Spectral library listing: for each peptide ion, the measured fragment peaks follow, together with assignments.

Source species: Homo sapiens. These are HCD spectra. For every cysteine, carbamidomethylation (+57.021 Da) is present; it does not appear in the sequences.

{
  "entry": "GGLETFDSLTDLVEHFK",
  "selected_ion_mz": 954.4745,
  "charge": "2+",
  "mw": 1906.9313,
  "ions": [[101.071,8],[102.055,16,"immonium E"],[110.071,66,"immonium H"],[120.081,68,"immonium F"],[129.102,13,"y1-H2O"],[143.118,16,"int GL-CO"],[147.113,19,"y1"],[166.836,14],[171.113,9,"int GL"],[183.114,10],[184.401,11],[195.076,8],[200.139,19,"a3"],[210.124,9,"b3-H2O"],[213.087,27,"int ET-H2O"],[217.097,14],[221.103,9],[221.128,35,"int TF-CO"],[228.134,74,"b3"],[231.098,14,"int ET"],[243.134,42,"int LE"],[244.093,10],[249.098,13,"int EH-H2O"],[249.124,9,"int TF"],[257.140,27,"int HF-CO"],[263.103,13,"int FD"],[266.151,9],[267.108,34,"int EH"],[285.134,53,"int HF"],[294.181,49,"y2"],[300.156,9,"int GLE"],[303.145,10],[326.173,9,"int LET-H2O"],[328.481,9],[329.182,22,"a4"],[330.167,16,"int LTD"],[332.123,9],[344.180,11,"int LET"],[357.177,21,"b4"],[366.176,9,"int VEH"],[399.186,12],[413.204,10],[414.176,19,"int EHF"],[429.174,9],[431.240,100,"y3"],[440.214,12,"b5-H2O"],[443.445,8],[459.222,10],[542.270,18,"y4-H2O"],[560.282,49,"y4"],[645.308,9],[659.351,27,"y5"],[667.340,10],[695.334,16],[719.222,9],[772.435,21,"y6"],[887.464,14,"y7"],[988.510,26,"y8"],[1101.595,17,"y9"],[1188.629,21,"y10"],[1260.295,9],[1304.666,9],[1459.841,9],[1497.298,9]]
}
Reliability: 99%

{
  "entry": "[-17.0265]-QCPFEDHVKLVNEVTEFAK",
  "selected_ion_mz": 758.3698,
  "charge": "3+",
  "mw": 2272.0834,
  "ions": [[110.072,8,"immonium H"],[120.081,24,"immonium F"],[129.066,100],[129.102,49,"y1-H2O"],[130.086,19,"y1-NH3"],[147.112,34,"y1"],[181.060,9],[185.164,8],[217.133,61,"int PF-CO"],[218.151,20,"y2"],[225.098,27,"int DH-CO"],[227.049,8],[231.097,7,"int TE"],[234.144,9],[237.133,7,"int HV"],[244.074,49,"a2"],[245.128,20,"int PF"],[253.093,11,"int DH"],[272.069,45,"b2"],[278.113,7],[343.160,12,"int VNE"],[352.160,11,"int DHV"],[365.218,34,"y3"],[369.122,11,"b3"],[374.170,19,"int PFE"],[385.126,9],[427.214,15],[481.204,7,"int EDHV"],[483.755,12],[488.195,7],[489.197,20,"int PFED"],[494.258,9,"y4"],[533.289,11],[595.307,31,"y5"],[609.315,7],[619.287,9,"b10++"],[626.254,13,"int PFEDH"],[639.356,8,"y11++"],[654.827,7],[668.012,25,"y17+++"],[694.376,23,"y6"],[704.366,7],[724.347,13],[725.325,22,"int PFEDHV"],[795.387,15],[814.929,10,"y14++"],[823.419,15,"y7"],[853.417,7],[866.419,11],[870.947,8,"y15-NH3++"],[879.453,13,"y15++"],[882.380,12],[897.313,11,"b7"],[937.461,45,"y8"],[952.985,17,"y16++"],[965.414,10],[974.421,7],[993.008,11,"y17-NH3++"],[996.389,12,"b8"],[1001.514,34,"y17++"],[1036.534,23,"y9"],[1124.478,8,"b9"],[1149.614,16,"y10"],[1277.708,18,"y11"]]
}
Reliability: 99%